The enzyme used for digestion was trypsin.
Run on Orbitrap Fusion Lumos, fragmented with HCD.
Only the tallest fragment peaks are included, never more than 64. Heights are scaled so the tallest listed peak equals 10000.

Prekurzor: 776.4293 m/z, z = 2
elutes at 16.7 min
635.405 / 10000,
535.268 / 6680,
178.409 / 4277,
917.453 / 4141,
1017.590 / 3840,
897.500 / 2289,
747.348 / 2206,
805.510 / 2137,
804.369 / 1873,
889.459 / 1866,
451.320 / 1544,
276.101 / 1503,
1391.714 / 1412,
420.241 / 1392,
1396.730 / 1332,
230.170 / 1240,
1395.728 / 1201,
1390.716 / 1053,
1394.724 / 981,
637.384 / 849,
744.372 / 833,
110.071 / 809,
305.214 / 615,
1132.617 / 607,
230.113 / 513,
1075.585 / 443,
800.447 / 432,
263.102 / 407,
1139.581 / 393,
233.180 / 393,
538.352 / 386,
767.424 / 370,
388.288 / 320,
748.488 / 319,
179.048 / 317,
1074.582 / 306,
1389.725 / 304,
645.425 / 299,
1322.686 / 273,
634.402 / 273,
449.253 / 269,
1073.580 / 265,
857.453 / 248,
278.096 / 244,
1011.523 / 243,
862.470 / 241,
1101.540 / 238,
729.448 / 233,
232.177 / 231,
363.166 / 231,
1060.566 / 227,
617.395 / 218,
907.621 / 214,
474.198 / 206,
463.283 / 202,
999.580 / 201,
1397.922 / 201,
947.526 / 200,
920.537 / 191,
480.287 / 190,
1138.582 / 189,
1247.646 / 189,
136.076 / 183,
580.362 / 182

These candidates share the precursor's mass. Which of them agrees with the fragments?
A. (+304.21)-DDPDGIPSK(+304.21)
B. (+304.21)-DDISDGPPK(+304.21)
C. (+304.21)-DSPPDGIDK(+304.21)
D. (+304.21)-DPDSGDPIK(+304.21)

A, i.e. (+304.21)-DDPDGIPSK(+304.21). Matched b and y ions: 14 for A, 7 for B, 4 for C and 5 for D.

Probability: 0.99
Fragment ions: 635.405 = y3 | 535.268 = b2 | 917.453 = b6 | 1017.590 = y7 | 747.348 = b4 | 805.510 = y5 | 804.369 = b5 | 889.459 = a6 | 451.320 = y1 | 420.241 = b1 | 305.214 = tag ion | 1132.617 = y8 | 538.352 = y2 | 767.424 = parent-H2O 2+ | 748.488 = y4 | 1101.540 = b8 | 617.395 = y3-H2O | 999.580 = y7-H2O | 920.537 = y6